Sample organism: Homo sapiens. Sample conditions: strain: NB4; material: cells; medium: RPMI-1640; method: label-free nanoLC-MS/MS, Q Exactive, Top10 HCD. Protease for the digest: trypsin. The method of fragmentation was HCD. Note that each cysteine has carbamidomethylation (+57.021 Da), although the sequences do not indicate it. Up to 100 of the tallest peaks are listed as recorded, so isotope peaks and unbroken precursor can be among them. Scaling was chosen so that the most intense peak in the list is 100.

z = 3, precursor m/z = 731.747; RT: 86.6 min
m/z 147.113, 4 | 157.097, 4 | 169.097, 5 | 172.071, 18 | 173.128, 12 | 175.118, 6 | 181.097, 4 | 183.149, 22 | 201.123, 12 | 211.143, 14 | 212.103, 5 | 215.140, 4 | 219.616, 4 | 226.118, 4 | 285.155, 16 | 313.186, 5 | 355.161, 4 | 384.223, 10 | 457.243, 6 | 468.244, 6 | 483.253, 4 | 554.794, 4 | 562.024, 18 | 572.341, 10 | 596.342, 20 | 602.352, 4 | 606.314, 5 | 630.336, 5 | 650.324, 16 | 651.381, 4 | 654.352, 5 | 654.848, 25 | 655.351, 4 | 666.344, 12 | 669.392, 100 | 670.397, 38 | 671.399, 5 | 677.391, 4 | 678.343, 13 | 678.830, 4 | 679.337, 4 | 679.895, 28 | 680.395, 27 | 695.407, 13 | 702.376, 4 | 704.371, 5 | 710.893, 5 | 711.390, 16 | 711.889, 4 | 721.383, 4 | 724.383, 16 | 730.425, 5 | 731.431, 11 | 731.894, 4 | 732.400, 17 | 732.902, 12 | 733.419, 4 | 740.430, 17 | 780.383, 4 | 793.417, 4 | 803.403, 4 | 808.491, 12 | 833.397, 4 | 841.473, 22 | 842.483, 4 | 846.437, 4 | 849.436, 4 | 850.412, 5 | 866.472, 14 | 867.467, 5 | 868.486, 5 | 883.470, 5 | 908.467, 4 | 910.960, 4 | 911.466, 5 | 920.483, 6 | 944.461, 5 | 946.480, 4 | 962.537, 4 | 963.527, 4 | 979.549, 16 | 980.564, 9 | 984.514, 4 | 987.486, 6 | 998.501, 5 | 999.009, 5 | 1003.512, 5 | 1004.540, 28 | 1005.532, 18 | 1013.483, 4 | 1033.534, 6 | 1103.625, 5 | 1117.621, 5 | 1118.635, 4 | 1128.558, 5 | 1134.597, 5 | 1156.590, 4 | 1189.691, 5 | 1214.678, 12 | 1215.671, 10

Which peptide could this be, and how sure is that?
[Carbamyl]-QLVKPEQLPIYTAPPLQSK
Confidence: 99%

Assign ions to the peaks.
y1 = 147.113 | y5 = 572.341 | y6 = 669.392 | y7 = 740.430 | y8 = 841.473 | y9 = 1004.540 | y10 = 1117.621 | y11 = 1214.678 | b1 = 172.071 | b2 = 285.155 | b3 = 384.223 | b7 = 866.472 | b8 = 979.549 | b10 = 1189.691 | y6-H2O = 651.381 | b6-NH3 = 721.383 | b7-NH3 = 849.436 | b8-NH3 = 962.537 | internal-PEQ = 355.161 | internal-PEQL = 468.244 | internal-KPEQ = 483.253 | y6 iso1 = 670.397 | y6 iso2 = 671.399 | y8 iso1 = 842.483 | y11 iso1 = 1215.671

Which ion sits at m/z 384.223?
m/z 384.223 is due to b3, that is, the first 3 residues (QLV), charge 1+.

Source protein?
MICOS complex subunit MIC27 (APOOL, Q6UXV4), residues 34 to 52.

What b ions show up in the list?
b1, b2, b3, b7, b8 and b10.

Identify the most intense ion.
The peak at m/z 669.392 comes from y6, that is, the last 6 residues (PPLQSK), charge 1+.